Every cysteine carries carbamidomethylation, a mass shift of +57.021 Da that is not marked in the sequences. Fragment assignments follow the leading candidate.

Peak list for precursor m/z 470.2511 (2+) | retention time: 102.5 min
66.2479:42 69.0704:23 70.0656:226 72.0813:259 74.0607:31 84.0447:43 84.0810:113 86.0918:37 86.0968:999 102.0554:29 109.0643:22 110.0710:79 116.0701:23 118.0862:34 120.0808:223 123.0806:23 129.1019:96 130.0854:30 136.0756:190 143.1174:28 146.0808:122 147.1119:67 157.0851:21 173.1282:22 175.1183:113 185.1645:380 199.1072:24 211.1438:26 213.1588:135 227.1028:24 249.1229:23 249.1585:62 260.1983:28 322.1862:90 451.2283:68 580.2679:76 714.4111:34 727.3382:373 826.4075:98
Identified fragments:
| m/z | ion |
|---|---|
| 175.1183 | y1 |
| 322.1862 | y2 |
| 451.2283 | y3 |
| 580.2679 | y4 |
| 727.3382 | y5 |
| 826.4075 | y6 |
| 213.1588 | b2 |
| 185.1645 | a2 |
| 72.0813 | Imm-V |
| 84.0447 | Imm-E-H2O |
| 86.0968 | Imm-L/I |
| 102.0554 | Imm-E |
| 120.0808 | Imm-F |
Potential peptides:
1. IVFQ(+0.98)EFR, probability 99%
Modified residues: deamidation on Q4 | Molecular formula: C45H66N10O12 | Calculated monoisotopic mass: 938.4862 Da | Error: +1.6 ppm | Matched intensity: 67% | Backbone bonds with an ion: 6 of 6 | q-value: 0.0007 | Neutral mass: 938.488 Da | Order not fixed by the main ion series: none

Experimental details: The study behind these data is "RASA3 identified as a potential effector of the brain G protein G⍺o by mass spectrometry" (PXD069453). In terms of species, the sample is from Mus musculus. Conditions of this sample: material: whole brain lysate immunoprecipitate; treatment: anti-Gαo IP, GTPγS; dose: 100 µM nucleotide; extract: gel plug in-gel tryptic digest. Enzyme: trypsin. Measured on Q Exactive Plus.